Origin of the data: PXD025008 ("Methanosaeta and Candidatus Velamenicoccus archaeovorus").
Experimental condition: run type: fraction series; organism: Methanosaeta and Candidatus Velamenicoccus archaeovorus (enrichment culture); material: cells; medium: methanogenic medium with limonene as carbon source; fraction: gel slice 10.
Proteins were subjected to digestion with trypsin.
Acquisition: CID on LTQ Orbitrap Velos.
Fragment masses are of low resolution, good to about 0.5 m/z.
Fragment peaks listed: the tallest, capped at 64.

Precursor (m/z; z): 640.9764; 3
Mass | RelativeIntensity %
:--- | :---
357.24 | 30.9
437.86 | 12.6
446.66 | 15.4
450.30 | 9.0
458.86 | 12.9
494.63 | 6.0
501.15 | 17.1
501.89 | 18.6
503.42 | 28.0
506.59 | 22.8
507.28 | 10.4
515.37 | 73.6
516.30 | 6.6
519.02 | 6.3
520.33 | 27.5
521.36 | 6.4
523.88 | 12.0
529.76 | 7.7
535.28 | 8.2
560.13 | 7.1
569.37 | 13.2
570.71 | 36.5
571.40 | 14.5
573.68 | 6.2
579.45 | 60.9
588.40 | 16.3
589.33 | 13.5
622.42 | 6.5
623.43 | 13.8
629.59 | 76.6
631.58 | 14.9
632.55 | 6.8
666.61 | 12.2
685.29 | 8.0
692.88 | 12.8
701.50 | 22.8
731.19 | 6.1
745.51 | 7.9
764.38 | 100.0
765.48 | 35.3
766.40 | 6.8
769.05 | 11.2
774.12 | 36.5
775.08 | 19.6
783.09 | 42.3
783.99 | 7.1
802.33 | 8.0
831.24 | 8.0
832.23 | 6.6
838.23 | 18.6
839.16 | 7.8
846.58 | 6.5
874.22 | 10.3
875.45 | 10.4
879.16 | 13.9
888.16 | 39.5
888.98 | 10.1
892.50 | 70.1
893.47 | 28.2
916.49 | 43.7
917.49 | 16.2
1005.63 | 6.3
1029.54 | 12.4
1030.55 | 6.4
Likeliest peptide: VVHYDMGNLQEDYPLK (0.99)
Molecular formula: C86H129N21O27S | Theoretical neutral mass: 1919.9087 Da | Precursor mass error: -0.7 ppm | Backbone bonds with an ion: 7 of 15 | Neutral mass: 1919.907 Da | Residues the ladder does not order: V1-G7, E11-D12, P14-L15
Peaks accounted for: 357.24 [y3] | 520.33 [y4] | 764.38 [y6] | 892.50 [y7] | 1005.63 [y8] | 503.42 [y8^2+] | 802.33 [b7] | 916.49 [b8] | 458.86 [b8^2+] | 1029.54 [b9] | 515.37 [b9^2+] | 579.45 [b10^2+] | 701.50 [b12^2+] | 783.09 [b13^2+] | 888.16 [b15^2+] | 875.45 [y7-NH3] | 879.16 [b15-H2O^2+] | 521.36 [y4 isotope] | 765.48 [y6 isotope] | 893.47 [y7 isotope] | 917.49 [b8 isotope] | 1030.55 [b9 isotope]